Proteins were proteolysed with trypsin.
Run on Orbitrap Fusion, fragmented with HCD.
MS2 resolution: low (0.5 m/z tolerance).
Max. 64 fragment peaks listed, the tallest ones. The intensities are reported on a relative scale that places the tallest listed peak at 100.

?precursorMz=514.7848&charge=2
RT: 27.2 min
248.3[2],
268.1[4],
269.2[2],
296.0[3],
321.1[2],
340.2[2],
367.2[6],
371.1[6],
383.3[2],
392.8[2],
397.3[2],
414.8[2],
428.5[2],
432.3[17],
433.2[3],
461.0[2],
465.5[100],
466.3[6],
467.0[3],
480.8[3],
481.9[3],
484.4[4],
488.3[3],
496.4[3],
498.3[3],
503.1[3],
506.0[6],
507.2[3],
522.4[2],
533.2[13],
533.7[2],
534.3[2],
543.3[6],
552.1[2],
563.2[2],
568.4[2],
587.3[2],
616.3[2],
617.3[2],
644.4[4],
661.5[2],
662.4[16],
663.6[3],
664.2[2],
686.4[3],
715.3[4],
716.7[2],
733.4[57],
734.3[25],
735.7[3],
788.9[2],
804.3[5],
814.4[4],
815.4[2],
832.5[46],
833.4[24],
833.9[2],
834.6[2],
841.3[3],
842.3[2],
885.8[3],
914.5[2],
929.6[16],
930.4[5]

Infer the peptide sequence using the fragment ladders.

Precursor m/z 514.7848, charge 2+, neutral mass 1027.555 Da.

y ladder, starting at 19.018 for water plus a proton, read from the C-terminus:
y2 248.3: +229.3 = perhaps D + N, or K/Q + T (order unknown)
y4 432.3: +184.0 = perhaps A + L/I, or P + S (order unknown)
y5 533.2: +100.9 = T
y6 662.4: +129.2 = E
y7 733.4: +71.0 = A
y8 832.5: +99.1 = V
y9 929.6: +97.1 = P
The gap from the last y ion to the whole peptide (MH+) is 99.0, which corresponds to V

Together the steps give VPVAET<gap 184.0><gap 229.3>, with each open stretch written as its mass.

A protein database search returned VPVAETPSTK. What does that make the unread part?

The gap of 184.0 is PS, calculated 184.085.
The gap of 229.3 is TK, calculated 229.143.
The peptide's calculated mass is 1027.555 Da.

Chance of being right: 0.99
Peaks accounted for:
* 248.3 = y2
* 268.1 = a3
* 432.3 = y4
* 433.2 = y4 13C
* 465.5 = y9^2
* 496.4 = b5
* 533.2 = y5
* 644.4 = y6-H2O
* 662.4 = y6
* 663.6 = y6 13C
* 715.3 = y7-H2O
* 733.4 = y7
* 734.3 = y7 13C
* 814.4 = y8-H2O
* 832.5 = y8
* 833.4 = y8 13C
* 929.6 = y9
* 930.4 = y9 13C